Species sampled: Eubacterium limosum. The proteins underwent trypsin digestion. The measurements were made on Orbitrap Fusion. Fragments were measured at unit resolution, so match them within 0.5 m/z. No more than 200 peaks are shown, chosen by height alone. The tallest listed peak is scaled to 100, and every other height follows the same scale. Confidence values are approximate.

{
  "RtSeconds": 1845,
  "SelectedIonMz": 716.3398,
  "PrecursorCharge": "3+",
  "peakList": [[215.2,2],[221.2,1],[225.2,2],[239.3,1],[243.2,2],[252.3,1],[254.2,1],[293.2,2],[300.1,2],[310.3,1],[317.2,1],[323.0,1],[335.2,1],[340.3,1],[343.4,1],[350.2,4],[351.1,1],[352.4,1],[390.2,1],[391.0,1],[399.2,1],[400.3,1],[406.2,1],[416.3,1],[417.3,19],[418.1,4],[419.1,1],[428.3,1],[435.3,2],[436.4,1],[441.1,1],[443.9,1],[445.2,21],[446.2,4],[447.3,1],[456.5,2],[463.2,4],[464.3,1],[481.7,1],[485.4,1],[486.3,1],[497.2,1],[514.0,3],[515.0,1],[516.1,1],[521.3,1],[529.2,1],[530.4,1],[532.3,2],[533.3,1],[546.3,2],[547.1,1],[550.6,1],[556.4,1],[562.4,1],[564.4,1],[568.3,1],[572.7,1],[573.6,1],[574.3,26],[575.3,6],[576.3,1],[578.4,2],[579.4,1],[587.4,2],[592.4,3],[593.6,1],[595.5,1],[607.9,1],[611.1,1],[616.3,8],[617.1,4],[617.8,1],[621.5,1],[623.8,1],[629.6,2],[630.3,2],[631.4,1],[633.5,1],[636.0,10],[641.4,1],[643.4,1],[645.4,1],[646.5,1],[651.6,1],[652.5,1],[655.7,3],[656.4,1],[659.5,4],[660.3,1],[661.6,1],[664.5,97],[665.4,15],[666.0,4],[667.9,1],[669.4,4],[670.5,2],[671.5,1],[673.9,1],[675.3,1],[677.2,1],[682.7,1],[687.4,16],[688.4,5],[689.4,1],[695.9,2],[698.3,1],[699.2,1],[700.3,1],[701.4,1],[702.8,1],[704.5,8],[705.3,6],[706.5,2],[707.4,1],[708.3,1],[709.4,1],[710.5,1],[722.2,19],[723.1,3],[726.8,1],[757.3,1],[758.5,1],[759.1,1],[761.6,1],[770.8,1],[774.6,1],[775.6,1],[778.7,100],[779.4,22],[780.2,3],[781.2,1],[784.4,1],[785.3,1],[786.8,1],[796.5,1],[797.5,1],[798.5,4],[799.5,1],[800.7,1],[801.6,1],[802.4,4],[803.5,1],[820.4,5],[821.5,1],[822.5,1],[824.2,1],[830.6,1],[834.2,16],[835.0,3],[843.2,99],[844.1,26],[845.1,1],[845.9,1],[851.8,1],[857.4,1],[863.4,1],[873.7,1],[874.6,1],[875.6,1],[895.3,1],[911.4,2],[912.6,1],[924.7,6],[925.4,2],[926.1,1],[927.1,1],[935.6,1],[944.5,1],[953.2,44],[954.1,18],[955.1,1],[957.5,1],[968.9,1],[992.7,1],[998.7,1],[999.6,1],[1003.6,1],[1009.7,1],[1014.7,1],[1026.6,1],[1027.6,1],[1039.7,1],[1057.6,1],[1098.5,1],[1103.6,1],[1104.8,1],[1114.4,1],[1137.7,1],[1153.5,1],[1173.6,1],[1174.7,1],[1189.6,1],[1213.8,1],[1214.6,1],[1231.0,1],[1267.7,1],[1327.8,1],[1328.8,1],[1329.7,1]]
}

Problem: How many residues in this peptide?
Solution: Its length is 19 residues.

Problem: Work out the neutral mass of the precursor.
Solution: That works out to 2145.998 Da: (m/z − 1.00728) × 3.

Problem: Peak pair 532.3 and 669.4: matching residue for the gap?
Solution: The spacing comes out at 137.1. That corresponds to histidine (H), residue mass 137.1.

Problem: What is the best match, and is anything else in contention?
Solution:
1. ELGYEIDPGFDIEHSGVNR | firm

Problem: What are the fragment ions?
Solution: b2-H2O = 225.2, y4 = 445.2, y4 M+1 = 446.2, b4 = 463.2, b4 M+1 = 464.3, y9 2+ = 514.0, y5 = 532.3, y5 M+1 = 533.3, b5-H2O = 574.3, b5-H2O M+1 = 575.3, y10 2+ = 587.4, b5 = 592.4, y17 3+ = 636.0, y12 2+ = 664.5, y6 = 669.4, y6 M+1 = 670.5, b6-H2O = 687.4, b6-H2O M+1 = 688.4, y13 2+ = 722.2, y14 2+ = 778.7, y7 = 798.5, y7 M+1 = 799.5, b7-H2O = 802.4, b7-H2O M+1 = 803.5, b7 = 820.4, b7 M+1 = 821.5, y15-H2O 2+ or y15-NH3 2+ = 834.2, y15 2+ = 843.2, y8 = 911.4, y8 M+1 = 912.6, y16 2+ = 924.7, y17 2+ = 953.2

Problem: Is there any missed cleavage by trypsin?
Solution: Missed cleavages: none.

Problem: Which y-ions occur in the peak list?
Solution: y4, y5, y6, y7, y8, y9, y10, y12, y13, y14, y15, y16 and y17.

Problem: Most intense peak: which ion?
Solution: m/z 778.7: y14 2+, the last 14 residues (IDPGFDIEHSGVNR), charge 2+.